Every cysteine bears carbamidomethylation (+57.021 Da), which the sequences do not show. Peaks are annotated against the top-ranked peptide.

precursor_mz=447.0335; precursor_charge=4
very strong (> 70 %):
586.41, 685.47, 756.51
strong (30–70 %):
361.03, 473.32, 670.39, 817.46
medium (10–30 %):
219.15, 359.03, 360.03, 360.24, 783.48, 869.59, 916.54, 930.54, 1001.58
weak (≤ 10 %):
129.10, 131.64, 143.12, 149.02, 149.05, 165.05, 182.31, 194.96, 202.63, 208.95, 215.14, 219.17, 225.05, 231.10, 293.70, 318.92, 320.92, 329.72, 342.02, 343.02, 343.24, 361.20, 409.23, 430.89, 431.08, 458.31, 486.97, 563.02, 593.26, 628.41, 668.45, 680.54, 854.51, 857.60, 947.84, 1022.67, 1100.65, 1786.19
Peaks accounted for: y3 +RGK (360.24) | y4 +L (473.32) | y5 +L (586.41) | y5++ (293.70) | y6 +V (685.47) | y6++ (343.24) | y7 +A (756.51) | y8 +I (869.59) | b8 (916.54) | b10 +IA (1100.65) | y1-H2O (129.10) | y6-NH3 (668.45) | a2 (219.15) | internal IT (215.14) | internal TE (231.10)
Ranked matches:
1. VFGRLITEIAVLLRGK - fairly confident, 90%
Share of listed intensity explained: 55%; Bond coverage: 6 of 15; Protein: Large ribosomal subunit protein uL13 (rplM, P56038); Location: 23-38; Species: Helicobacter pylori; Order not fixed by the main ion series: V1-E8, R14-K16

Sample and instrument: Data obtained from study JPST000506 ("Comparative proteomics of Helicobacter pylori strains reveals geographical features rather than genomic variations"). Digested with trypsin.